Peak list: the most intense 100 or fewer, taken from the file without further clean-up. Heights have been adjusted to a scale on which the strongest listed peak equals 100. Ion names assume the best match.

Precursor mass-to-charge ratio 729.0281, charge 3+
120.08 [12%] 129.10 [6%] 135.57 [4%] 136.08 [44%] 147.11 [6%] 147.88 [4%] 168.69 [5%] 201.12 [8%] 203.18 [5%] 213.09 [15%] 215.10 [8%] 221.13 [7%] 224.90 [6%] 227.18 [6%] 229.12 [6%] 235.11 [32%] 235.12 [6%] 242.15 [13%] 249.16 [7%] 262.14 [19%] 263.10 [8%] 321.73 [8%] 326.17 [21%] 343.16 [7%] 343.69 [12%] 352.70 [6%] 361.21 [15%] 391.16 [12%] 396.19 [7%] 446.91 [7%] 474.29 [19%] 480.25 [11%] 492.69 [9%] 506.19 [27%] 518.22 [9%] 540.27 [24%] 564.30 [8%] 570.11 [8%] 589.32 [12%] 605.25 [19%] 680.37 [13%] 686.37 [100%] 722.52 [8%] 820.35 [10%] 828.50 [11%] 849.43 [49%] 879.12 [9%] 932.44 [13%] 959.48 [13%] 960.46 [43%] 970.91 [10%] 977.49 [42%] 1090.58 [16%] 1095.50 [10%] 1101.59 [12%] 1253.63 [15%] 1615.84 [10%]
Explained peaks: 120.08: F immonium, 129.10: y1-H2O, 136.08: Y immonium, 147.11: y1, 201.12: internal-DL-CO, 213.09: internal-PD, 215.10: internal-DV, 229.12: internal-DL, 235.11: a2, 242.15: internal-IQ, 262.14: y2, 263.10: b2, 326.17: internal-PDI, 343.16: internal-QDV, 343.69: y6 2+, 361.21: y3, 391.16: b3, 474.29: y4, 480.25: y8-H2O 2+, 506.19: b4, 540.27: internal-PDIVD, 589.32: y5, 605.25: b5, 686.37: y6, 849.43: y7, 932.44: b8, 959.48: y8-H2O, 960.46: y8-NH3, 977.49: y8, 1090.58: y9, 1095.50: b9, 1253.63: y10
Suggested sequence: DFQDVVDLYIQYPDIVDK
Posterior probability: 99%
PTMs: none
Elemental formula: C101H149N21O33
Precursor mass error: -0.1 ppm
Backbone bonds with an ion: 14 of 17
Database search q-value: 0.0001
Measured neutral mass: 2184.062 Da
Residues the ladder does not order: D1-F2, V6-L8

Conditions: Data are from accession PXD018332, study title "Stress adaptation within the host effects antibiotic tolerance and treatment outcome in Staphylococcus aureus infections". The sample originates from Staphylococcus aureus. The study asks how host-mediated stress (acidic pH, neutrophils, murine abscesses) and antibiotic treatment promote antibiotic-tolerant persisters in Staphylococcus aureus. Proteomics of insoluble protein fractions was used to link protein aggregation with dormancy and regrowth. Sample conditions: extract: insoluble protein fraction, trypsin digest. Digested with trypsin. For these measurements the instrument was Q Exactive.